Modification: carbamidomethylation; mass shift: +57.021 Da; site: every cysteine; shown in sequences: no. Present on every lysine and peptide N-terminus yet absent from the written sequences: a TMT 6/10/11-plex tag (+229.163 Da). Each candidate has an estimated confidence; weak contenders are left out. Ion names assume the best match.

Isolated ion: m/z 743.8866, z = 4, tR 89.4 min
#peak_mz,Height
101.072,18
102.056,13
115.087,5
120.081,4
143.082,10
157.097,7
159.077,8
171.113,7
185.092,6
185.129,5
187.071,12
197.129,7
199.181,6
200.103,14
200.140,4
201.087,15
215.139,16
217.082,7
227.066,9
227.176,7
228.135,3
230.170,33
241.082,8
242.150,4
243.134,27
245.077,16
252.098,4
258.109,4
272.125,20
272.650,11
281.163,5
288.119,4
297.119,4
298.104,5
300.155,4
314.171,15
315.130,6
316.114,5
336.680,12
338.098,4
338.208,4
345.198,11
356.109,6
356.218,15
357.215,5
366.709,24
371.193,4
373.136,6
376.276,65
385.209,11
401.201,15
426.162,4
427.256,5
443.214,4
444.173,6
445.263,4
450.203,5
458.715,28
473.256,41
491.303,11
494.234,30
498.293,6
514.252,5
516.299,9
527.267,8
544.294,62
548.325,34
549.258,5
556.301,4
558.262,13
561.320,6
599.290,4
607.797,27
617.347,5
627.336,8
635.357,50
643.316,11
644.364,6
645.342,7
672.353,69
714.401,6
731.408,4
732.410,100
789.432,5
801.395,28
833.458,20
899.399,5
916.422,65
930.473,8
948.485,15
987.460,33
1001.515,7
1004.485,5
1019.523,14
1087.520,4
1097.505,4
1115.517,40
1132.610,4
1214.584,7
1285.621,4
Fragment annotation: y_1 +K 376.276 | y_2 +D 491.303 | y_3 +G 548.325 | y_4 +S 635.357 | y_5 +P 732.410 | y_5++ 366.709 | y_6 +T 833.458 | y_7 +D 948.485 | y_8 +A 1019.523 | y_9 +I 1132.610 | b_1 +D 345.198 | b_2 +Q 473.256 | b_3 +A 544.294 | b_4 +Q 672.353 | b_5 +E 801.395 | b_6 +D 916.422 | b_7 +A 987.460 | b_8 +Q 1115.517 | b_9 +V 1214.584 | b_10 +A 1285.621 | y_4-H2O 617.347 | y_5-H2O 714.401 | y_7-H2O 930.473 | y_8-H2O 1001.515 | b_3-NH3 527.267 | b_6-NH3 899.399 | b_8-H2O 1097.505 | a_2 445.263 | a_3 516.299 | a_8 1087.520 | internal AA-CO 115.087 | internal AA 143.082 | internal PS-CO 157.097 | internal DA-CO 159.077 | internal VA 171.113 | internal PS 185.092 | internal IA 185.129 | internal DA 187.071 | internal IL-CO 199.181 | internal QA 200.103 | internal QV-CO 200.140 | internal AE 201.087 | internal EI-CO 215.139 | internal DT 217.082 | internal ED-H2O 227.066 | internal IL 227.176 | internal QV 228.135 | internal VAA 242.150 | internal EI 243.134 | internal ED 245.077 | internal QE 258.109 | internal AAE 272.125 | internal ADT 288.119 | internal EDA-H2O 298.104 | internal IAD 300.155 | internal AEI 314.171 | internal DAQ 315.130 | internal EDA 316.114 | internal EIL-H2O 338.208 | internal EIL 356.218 | internal VAAE 371.193 | internal QED 373.136 | internal AAEI 385.209 | internal IADT 401.201 | internal AEIL 427.256 | internal AQED 444.173 | Q immonium 101.072 | E immonium 102.056 | cleaved tag 230.170
Interpretation: DQAQEDAQVAAEILEIADTPSGDK
Assignment confidence: 0.99
Other candidates: -
Elemental formula: C120[13C]8H208N30[15N]2O48 | Monoisotopic mass: 2971.5028 Da | Mass error: +4.9 ppm | Intensity explained: 82% | Protein match: Annexin A6 (Anxa6, P14824) | Taxon: Mus musculus | Precursor neutral mass: 2971.517 Da

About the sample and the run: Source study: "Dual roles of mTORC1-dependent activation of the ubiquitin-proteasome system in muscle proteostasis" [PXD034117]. Organism of origin: Mus musculus. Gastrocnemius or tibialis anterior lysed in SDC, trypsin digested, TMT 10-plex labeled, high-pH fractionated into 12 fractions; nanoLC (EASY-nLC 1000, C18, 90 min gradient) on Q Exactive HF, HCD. Sample details: material: skeletal muscle. Peptides were generated by digestion with trypsin. Data were collected on Q Exactive HF.